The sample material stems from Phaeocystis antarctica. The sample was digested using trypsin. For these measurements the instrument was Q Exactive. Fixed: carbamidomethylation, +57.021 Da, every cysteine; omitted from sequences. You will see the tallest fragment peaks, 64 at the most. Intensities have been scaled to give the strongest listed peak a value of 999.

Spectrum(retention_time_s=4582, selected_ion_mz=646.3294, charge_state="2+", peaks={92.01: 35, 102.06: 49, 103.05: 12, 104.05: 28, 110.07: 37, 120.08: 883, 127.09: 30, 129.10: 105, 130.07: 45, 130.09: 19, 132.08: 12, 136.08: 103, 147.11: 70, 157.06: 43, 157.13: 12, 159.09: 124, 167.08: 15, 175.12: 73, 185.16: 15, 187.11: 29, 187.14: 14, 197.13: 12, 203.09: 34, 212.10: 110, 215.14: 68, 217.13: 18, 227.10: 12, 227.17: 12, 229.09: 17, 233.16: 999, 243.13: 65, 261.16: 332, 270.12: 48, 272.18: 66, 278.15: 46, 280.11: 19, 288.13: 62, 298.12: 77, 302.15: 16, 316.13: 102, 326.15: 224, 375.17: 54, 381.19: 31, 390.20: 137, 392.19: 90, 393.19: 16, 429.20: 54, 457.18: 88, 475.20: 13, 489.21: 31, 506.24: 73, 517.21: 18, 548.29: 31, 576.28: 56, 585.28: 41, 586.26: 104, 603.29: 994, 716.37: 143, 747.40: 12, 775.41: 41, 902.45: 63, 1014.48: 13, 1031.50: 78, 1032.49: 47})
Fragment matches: a2 233.16, y5 603.29, immonium F 120.08, b2 261.16, PNN internal 326.15, y6 716.37, b3 390.20, immonium W 159.09, PN internal 212.10, y1-H2O 129.10, y5-NH3 586.26, EW internal 316.13, y3 392.19, PNNM internal 457.18, y8 1031.50, EW-H2O internal 298.12, y4 506.24, y1 147.11, IE-CO internal 215.14, IE internal 243.13, y7 902.45, EW-CO internal 288.13, b4 576.28, y3-NH3 375.17, immonium E 102.06, y2 278.15, y4-NH3 489.21, a4 548.29, immonium M 104.05, y1-NH3 130.09, NN internal 229.09, y5²⁺ 302.15
Likeliest peptide: FIEWIPNNMK
How sure: near certain
Next best: none close
PTMs: none
Elemental formula: C61H90N14O15S
Calculated monoisotopic mass: 1290.6431 Da
Backbone bonds with an ion: 8 of 9
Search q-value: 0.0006
Protein: Tubulin beta chain (PANT1444_LOCUS3371, A0A7S0E3J5)
Taxon: Phaeocystis antarctica
Observed mass: 1290.644 Da